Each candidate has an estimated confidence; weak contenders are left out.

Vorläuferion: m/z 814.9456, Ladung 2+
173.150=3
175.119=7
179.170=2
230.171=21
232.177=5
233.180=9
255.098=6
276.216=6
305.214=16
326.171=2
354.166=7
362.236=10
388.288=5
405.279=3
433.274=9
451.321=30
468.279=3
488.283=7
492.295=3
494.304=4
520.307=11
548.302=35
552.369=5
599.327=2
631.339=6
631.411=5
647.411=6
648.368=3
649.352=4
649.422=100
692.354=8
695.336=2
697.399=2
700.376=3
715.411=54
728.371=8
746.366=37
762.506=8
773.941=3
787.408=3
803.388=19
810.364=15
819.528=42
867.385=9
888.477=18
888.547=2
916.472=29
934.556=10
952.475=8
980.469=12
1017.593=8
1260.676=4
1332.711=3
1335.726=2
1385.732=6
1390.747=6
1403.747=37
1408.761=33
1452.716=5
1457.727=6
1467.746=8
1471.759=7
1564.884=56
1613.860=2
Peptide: [TMTpro]-GADM[Oxidation]N[Deamidated]GLPTK[TMTpro] - secure, 99%
Formula: C57[13C]14H119N13[15N]4O23S; Theoretical neutral mass: 1627.8737 Da; Mass error: +1.8 ppm; Share of listed intensity explained: 53%; Bonds covered: 9 of 9; From protein: UPF0729 protein C18orf32 (C18orf32, Q8TCD1); Protein positions: 56-65; Residues the ladder does not order: none
Peak labels: 649.422 (y3); 819.528 (y5); 746.366 (b5-CH4SO); 548.302 (b3); 451.321 (y1); 916.472 (b7-CH4SO); 803.388 (b6-CH4SO); 305.214 (intact tag); 810.364 (b5); 980.469 (b7); 520.307 (a3); 362.236 (b1); 934.556 (y6); 433.274 (b2); 867.385 (b6); 952.475 (a7); 1017.593 (y7-CH4SO); 762.506 (y4); 631.339 (b4-CH4SO); 552.369 (y2); 631.411 (y3-H2O); 405.279 (a2); 695.336 (b4)

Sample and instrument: The sample was obtained from Homo sapiens. Protease used: trypsin. Tandem mass spectra were obtained on Q Exactive HF-X. Multiply charged fragments may be listed at their singly charged m/z, since the data were charge-deconvoluted.